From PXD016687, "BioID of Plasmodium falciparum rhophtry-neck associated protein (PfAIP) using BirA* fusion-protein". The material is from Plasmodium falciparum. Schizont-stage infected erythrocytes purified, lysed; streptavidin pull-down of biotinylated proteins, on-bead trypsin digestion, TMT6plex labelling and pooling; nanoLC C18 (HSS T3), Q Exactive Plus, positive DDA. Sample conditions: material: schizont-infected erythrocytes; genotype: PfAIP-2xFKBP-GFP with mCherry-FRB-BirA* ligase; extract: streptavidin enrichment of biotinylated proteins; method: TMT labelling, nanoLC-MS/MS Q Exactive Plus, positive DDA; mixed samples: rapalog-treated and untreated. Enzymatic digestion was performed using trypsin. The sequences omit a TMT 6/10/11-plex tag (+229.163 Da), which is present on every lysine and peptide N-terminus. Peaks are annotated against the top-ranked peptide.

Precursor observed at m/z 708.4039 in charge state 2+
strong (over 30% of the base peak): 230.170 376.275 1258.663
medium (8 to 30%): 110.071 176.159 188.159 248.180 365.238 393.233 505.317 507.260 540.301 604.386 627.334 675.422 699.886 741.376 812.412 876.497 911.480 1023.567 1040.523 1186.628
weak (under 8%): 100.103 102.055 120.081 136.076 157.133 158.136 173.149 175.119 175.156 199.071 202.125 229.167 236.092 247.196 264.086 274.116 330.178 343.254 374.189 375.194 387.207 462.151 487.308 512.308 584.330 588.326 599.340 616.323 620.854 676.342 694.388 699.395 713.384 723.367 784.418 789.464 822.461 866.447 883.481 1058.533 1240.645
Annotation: whole tag at 230.17, y1 at 376.28, b1 at 393.23, b5 at 812.41, y7 at 1023.57, y2 at 505.32, a1 at 365.24, b4 at 741.38, y6 at 876.50, b6 at 911.48, b2 at 540.30, parent-NH3++ at 699.89, b7 at 1040.52, y3 at 604.39, y4 at 675.42, b3 at 627.33, imm. Y at 136.08, a5 at 784.42, y5 at 789.46, parent-H2O++ at 699.40, a2 at 512.31, imm. F at 120.08, a6 at 883.48, a4 at 713.38, a3 at 599.34, y2-H2O at 487.31, imm. E at 102.06, b4-H2O at 723.37
First choice: YFSNAVEK, almost certain, 99%
Modified residues: only the fixed ones
Elemental formula: C60[13C]8H104N12[15N]2O18
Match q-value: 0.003
Precursor neutral mass: 1414.793 Da
Order taken from the database: none